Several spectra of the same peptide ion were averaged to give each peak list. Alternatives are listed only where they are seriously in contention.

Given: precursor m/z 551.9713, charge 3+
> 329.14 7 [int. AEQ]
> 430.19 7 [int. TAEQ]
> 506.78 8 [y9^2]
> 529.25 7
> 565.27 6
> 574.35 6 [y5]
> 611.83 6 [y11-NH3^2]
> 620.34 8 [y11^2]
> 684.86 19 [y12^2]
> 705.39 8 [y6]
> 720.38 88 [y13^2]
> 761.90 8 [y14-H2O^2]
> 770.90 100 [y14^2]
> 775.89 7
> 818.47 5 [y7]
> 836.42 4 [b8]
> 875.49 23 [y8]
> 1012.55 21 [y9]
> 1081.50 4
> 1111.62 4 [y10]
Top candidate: ITAEQVHGLMSQVIK - firm
Molecular formula: C72H124N20O22S; Bond coverage: 10 of 14; Residues the ladder does not order: S11-K15

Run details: Species: Zea mays. Fragmentation was carried out by CID.